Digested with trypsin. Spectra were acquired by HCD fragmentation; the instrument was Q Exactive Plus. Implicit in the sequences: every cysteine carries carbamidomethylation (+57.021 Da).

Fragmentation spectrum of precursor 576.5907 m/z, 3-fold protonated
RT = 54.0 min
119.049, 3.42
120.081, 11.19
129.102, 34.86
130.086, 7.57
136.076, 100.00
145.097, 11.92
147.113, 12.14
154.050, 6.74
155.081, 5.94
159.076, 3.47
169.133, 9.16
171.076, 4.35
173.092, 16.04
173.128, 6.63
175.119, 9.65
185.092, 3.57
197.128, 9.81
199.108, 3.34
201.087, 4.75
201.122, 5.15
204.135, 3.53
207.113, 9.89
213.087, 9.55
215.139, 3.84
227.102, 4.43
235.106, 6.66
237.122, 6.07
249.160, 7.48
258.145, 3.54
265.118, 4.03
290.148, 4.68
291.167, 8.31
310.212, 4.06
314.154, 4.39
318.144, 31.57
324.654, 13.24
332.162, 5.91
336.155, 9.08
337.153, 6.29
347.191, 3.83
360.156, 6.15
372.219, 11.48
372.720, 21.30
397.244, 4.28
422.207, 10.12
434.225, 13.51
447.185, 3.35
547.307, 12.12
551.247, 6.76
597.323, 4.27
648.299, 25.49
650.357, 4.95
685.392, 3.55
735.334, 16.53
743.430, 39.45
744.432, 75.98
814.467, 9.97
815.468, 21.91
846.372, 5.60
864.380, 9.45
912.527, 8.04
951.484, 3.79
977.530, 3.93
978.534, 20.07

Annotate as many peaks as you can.
129.10 (y1-H2O), 648.30 (y6), 735.33 (y7), 324.65 (y6++), 147.11 (y1), 120.08 (immonium F), 422.21 (y4), 864.38 (b8), 291.17 (y3), 130.09 (y1-NH3), 551.25 (y5), 846.37 (b8-H2O), 204.14 (y2)

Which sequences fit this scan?
MKPDFSSAESPEMSGK (0.99)

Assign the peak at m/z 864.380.
The peak at m/z 864.380 is b8: the first 8 residues (MKPDFSSA), charge 1+.

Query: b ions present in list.
b8.